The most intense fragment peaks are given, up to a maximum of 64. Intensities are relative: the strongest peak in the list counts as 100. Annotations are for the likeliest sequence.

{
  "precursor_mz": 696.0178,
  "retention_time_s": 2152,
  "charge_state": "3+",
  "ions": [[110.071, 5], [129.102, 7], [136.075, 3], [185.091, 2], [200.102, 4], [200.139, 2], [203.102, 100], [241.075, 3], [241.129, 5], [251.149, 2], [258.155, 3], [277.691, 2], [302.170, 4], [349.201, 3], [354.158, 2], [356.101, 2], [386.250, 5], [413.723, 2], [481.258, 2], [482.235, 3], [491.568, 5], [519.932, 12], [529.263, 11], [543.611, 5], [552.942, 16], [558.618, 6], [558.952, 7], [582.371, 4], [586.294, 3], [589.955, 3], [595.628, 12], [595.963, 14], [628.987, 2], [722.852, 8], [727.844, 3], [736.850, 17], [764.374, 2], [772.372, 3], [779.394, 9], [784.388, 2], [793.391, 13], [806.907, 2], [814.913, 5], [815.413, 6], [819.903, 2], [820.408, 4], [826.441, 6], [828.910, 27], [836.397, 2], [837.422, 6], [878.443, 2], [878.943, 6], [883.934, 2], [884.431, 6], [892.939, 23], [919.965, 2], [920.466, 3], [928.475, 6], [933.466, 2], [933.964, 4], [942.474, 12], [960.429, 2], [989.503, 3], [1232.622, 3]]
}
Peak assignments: 203.10 y2 +PS, 302.17 y3 +V, 258.16 b2 +TR, 386.25 b3 +K, 582.37 b5 +PV, 349.20 b6++ +D, 826.44 b7 +E, 413.72 b7++, 989.50 b8 +Y, 1232.62 b10 +KD, 736.85 b12++ +CH, 793.39 b13++ +L, 828.91 b14++ +A, 892.94 b15++ +Q, 942.47 b16++ +V, 185.09 y2-H2O, 241.13 b2-NH3, 727.84 b12-H2O++, 784.39 b13-H2O++, 819.90 b14-H2O++, 883.93 b15-H2O++, 884.43 b15-NH3++, 933.47 b16-H2O++, 933.96 b16-NH3++, 200.10 internal AQ, 241.08 internal CH, 251.15 internal HL, 354.16 internal CHL, 356.10 internal DCH, 110.07 immonium H, 136.08 immonium Y
Best hit: TRKPVDEYKDCHLAQVPS
Posterior probability: 99%
Modifications: none
Elemental formula: C90H144N26O29S
Monoisotopic mass: 2085.0313 Da
Error: +0.1 ppm
Explained intensity: 60%
Source protein: Serotransferrin (TF, P02787)
Residues: 250-267
Taxon: Homo sapiens
Observed mass: 2085.032 Da
Residues whose order the peaks leave open: T1-R2, P4-V5, K9-D10, C11-H12, P17-S18

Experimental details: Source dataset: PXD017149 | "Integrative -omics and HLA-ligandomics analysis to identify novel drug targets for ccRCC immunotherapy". Organism(s): Homo sapiens. Experimental condition: material: tumor tissue; clinical group: clear cell renal cell carcinoma; extract: HLA class II peptides (Tü39 and L243 immunoprecipitation). Peptides analyzed as is, no protease digest. Peptides were fragmented with HCD and the spectra were recorded on LTQ Orbitrap.